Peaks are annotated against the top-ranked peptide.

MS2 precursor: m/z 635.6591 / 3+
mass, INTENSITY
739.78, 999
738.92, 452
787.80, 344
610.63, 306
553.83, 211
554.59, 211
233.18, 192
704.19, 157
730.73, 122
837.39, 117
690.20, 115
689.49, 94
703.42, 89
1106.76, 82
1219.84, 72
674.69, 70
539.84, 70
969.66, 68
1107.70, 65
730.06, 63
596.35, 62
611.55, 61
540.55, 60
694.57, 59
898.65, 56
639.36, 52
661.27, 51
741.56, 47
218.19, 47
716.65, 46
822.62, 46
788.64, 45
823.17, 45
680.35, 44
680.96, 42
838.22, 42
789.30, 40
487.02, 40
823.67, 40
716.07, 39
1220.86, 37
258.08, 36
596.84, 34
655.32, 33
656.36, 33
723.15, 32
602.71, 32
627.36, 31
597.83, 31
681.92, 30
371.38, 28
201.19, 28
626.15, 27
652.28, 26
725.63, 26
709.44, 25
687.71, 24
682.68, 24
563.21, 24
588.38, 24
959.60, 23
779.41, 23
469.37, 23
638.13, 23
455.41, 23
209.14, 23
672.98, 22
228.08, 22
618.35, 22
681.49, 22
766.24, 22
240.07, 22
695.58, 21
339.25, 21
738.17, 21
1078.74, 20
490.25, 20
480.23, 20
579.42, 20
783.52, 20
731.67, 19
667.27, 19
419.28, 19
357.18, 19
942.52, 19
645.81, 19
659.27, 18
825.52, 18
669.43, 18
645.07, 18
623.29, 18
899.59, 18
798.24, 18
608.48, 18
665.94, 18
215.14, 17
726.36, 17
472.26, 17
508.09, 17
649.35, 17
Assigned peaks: 233.18 (y2); 626.15 (y11^2); 371.38 (b4); 898.65 (b8); 969.66 (b9); 1106.76 (b10); 553.83 (b10^2); 1219.84 (b11); 610.63 (b11^2); 703.42 (b12^2); 738.92 (b13^2); 787.80 (b14^2); 837.39 (b15^2); 899.59 (b8 M+1); 1107.70 (b10 M+1); 1220.86 (b11 M+1)
Leading candidate: VGTLFHQDAHLWAPVVD (99%)
Elemental formula: C89H129N23O24
Mass error: -1.4 ppm
Bonds covered: 10 of 16
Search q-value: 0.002
Specificity: one end was not made by the enzyme
Order taken from the database: V1-L4, F5-H6, Q7-D8, V16-D17

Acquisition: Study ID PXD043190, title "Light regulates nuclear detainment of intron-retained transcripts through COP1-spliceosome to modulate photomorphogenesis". Derived from Arabidopsis thaliana. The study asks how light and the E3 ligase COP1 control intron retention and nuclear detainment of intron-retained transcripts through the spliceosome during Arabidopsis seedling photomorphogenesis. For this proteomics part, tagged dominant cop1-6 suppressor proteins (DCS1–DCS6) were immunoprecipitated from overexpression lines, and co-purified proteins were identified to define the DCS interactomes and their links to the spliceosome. Recorded for this sample: genotype: DCS4 overexpression (Flag tag); treatment: immunoprecipitation bait DCS4 (Flag tag). Proteolytic enzyme: trypsin. Instrument: Orbitrap Fusion, HCD. Low-resolution MS/MS; allow 0.5 m/z on fragment masses.